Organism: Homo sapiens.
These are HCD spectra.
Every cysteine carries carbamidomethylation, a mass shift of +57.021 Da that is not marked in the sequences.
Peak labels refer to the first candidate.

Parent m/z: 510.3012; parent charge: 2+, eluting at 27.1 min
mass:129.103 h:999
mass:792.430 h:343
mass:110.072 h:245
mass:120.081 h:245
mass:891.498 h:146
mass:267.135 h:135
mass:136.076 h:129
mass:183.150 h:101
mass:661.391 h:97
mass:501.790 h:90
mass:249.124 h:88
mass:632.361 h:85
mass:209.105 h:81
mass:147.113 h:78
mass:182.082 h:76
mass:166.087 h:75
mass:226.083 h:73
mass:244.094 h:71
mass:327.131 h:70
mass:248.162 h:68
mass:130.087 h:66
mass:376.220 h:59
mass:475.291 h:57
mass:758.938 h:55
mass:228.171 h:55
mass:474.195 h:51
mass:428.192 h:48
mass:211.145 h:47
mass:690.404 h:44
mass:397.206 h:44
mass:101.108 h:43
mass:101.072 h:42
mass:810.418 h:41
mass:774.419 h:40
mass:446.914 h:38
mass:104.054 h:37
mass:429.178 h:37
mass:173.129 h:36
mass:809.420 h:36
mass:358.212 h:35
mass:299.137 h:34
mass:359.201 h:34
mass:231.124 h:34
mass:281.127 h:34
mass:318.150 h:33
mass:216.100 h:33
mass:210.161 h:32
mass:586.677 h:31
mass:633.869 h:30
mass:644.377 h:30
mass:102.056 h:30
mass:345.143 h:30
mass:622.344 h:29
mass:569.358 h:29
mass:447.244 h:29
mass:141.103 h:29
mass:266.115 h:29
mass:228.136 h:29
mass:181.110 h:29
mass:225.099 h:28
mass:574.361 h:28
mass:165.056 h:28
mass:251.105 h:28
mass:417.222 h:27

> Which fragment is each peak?
y1 147.113, y2 248.162, y3 376.220, y4 475.291, y5 574.361, y6 661.391, y7 792.430, y8 891.498, b2 228.171, b6 644.377, y1-H2O 129.103, y1-NH3 130.087, y3-H2O 358.212, y7-H2O 774.419, b2-H2O 210.161, b2-NH3 211.145, a1 101.108, parent-NH3²⁺ 501.790, int VMS 318.150, immonium Q 101.072, immonium M 104.054

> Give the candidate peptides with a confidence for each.
KVMSVVQTK
P(correct): 99%
Other contenders: none